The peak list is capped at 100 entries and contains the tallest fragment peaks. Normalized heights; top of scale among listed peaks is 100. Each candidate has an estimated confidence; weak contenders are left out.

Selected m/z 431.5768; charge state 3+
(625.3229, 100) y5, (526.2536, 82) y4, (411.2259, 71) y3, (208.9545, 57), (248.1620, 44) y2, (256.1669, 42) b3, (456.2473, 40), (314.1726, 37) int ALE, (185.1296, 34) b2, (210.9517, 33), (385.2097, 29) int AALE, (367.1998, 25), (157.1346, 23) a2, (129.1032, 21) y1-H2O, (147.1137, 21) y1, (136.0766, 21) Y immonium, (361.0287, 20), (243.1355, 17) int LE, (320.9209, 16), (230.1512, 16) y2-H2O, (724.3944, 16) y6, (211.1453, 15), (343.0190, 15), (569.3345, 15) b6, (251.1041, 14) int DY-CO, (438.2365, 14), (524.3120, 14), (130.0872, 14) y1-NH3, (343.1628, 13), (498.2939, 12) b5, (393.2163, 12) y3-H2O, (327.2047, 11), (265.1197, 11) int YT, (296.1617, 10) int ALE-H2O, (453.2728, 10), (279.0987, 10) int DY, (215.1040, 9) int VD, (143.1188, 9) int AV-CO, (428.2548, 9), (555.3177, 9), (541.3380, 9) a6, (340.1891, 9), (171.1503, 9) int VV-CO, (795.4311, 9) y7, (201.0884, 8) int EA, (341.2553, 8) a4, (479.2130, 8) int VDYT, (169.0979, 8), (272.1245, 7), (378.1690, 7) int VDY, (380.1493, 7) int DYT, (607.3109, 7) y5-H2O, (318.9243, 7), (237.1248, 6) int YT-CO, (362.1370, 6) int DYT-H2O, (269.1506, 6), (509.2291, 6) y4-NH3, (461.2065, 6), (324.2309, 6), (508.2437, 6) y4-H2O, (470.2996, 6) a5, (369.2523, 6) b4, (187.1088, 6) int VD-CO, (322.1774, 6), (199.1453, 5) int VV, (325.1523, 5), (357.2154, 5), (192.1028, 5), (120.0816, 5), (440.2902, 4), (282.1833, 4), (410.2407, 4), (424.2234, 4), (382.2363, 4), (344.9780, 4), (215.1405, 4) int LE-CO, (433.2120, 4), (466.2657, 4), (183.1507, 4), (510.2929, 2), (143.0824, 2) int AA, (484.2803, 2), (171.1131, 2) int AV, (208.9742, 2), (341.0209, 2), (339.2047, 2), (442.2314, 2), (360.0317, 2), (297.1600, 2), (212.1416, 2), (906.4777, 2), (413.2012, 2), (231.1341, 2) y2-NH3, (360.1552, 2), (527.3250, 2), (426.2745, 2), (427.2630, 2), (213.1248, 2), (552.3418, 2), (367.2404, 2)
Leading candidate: IAALEAVVDYTK
Conf.: 0.99
Close rivals: nothing close
Modified residues: none
Theoretical neutral mass: 1291.7024 Da
Precursor mass error: +4.8 ppm
Intensity explained: 65%
Backbone bonds with an ion: 10 of 11
Species: Homo sapiens
Observed mass: 1291.709 Da
Residues whose order the peaks leave open: I1-A2

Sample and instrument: The sample analysed here came from Homo sapiens. The peptides come from proteins digested with trypsin. The method of fragmentation was HCD.